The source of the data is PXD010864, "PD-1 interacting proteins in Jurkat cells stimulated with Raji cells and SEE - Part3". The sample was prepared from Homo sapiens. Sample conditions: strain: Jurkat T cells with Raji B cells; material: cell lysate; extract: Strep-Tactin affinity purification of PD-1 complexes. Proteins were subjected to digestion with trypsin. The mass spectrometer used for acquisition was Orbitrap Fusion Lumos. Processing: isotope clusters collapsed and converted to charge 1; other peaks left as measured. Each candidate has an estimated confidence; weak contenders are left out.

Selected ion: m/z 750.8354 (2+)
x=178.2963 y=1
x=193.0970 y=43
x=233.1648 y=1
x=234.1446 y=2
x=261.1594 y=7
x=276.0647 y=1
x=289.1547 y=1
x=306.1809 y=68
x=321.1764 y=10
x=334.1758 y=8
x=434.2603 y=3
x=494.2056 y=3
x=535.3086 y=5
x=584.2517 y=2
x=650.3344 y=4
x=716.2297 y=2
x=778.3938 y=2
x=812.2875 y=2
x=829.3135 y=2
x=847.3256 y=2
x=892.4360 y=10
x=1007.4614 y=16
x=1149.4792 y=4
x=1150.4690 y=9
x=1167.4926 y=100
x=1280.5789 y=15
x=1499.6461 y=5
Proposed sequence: [+57.0215]-YIC[+57.0215]DNQDTISSK
Estimated confidence: 65%
Other candidates: something else 35%
Neutral mass: 1499.656 Da
Ion assignments:
* 234.1446 = y2
* 321.1764 = y3
* 434.2603 = y4
* 535.3086 = y5
* 650.3344 = y6
* 778.3938 = y7
* 892.4360 = y8
* 1007.4614 = y9
* 1167.4926 = y10
* 584.2517 = y10++
* 1280.5789 = y11
* 334.1758 = b2
* 494.2056 = b3
* 1149.4792 = y10-H2O
* 1150.4690 = y10-NH3
* 193.0970 = a1
* 306.1809 = a2
* 276.0647 = int C[+57.0215]D